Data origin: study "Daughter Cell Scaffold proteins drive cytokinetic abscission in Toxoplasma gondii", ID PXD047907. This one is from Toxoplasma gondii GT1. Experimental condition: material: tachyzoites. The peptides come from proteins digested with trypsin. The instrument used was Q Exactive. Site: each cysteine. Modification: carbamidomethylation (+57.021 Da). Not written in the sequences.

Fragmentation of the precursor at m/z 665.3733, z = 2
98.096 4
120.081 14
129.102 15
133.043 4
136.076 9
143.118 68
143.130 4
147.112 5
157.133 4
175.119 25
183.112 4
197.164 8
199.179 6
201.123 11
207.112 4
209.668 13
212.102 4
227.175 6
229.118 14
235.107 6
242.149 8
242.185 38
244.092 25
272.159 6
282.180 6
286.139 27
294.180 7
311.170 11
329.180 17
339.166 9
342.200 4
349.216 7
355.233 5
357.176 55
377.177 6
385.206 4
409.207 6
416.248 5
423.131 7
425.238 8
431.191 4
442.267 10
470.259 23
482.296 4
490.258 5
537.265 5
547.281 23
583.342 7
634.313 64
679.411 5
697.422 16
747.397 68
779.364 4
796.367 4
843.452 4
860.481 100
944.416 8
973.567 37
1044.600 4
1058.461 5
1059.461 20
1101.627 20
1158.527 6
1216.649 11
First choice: IDGAILISGISDR, probability 99%
Modifications: none
Elemental formula: C57H100N16O20
Error: +1.6 ppm
Intensity explained: 62%
Cleavages seen: 11 of 12
Source protein: Uncharacterized protein (TGGT1_279380, A0A125YTY1)
Precursor neutral mass: 1328.732 Da
Residues the ladder does not order: S11-D12
Peak identities: 860.481 = y8, 747.397 = y7, 634.313 = y6, 357.176 = b4, 973.567 = y9, 286.139 = b3, 175.119 = y1, 244.092 = internal DGA, 470.259 = b5, 547.281 = y5, 1101.627 = y11, 329.180 = a4, 229.118 = b2, 201.123 = a2, 1216.649 = y12, 442.267 = a5, 339.166 = b4-H2O, 242.149 = internal GAI, 583.342 = b6, 199.179 = internal IL-CO, 227.175 = internal IL, 377.177 = y3, 490.258 = y4, 355.233 = internal GAIL, 843.452 = y8-NH3, 1044.600 = y10